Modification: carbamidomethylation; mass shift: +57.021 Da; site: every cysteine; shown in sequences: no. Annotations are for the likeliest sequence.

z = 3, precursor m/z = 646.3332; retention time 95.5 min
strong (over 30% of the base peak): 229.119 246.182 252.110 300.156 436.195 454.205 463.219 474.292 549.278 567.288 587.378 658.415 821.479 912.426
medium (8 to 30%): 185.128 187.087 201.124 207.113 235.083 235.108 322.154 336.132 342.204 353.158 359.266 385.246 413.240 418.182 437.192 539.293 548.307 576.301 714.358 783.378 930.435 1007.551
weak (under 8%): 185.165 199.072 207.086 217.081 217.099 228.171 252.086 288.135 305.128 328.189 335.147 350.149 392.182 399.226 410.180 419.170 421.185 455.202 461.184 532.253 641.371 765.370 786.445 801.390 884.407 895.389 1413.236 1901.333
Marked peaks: y2 +VK = 246.182, y3 +L = 359.266, y4 +D = 474.292, y5 +L = 587.378, y6 +A = 658.415, y7 +Y = 821.479, y8 +W = 1007.551, b2 +NH = 252.110, b3 +T = 353.158, b4 +T = 454.205, b5 +I = 567.288, b6 +F = 714.358, b7 +S = 801.390, b8 +E = 930.435, y2-H2O = 228.171, b2-NH3 = 235.083, b3-H2O = 335.147, b3-NH3 = 336.132, b4-H2O = 436.195, b5-H2O = 549.278, b7-H2O = 783.378, b8-H2O = 912.426, a5 = 539.293, internal AL = 185.128, internal SE-H2O = 199.072, internal LD-CO = 201.124, internal FS-CO = 207.113, internal SE = 217.081, internal FS-H2O = 217.099, internal LD = 229.119, internal FS = 235.108, internal ALD = 300.156, internal WY-CO = 322.154, internal DLV = 328.189, internal LDL = 342.204, internal WY = 350.149, internal ALDL = 413.240, internal WYA = 421.185, internal YALD = 463.219
Plausible peptides:
1) NHTTIFSEWYALDLVK	0.99
Precursor error: +2.4 ppm; Matched intensity: 86%; Bond coverage: 13 of 15; Measured neutral mass: 1935.978 Da; Residues the ladder does not order: N1-H2, V15-K16

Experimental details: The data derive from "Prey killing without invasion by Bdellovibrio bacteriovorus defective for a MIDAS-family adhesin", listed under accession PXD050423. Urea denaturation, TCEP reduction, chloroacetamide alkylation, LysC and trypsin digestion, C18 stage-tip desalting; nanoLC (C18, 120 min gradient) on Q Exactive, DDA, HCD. Digestion of the proteins employed trypsin. Measured on Q Exactive (HCD).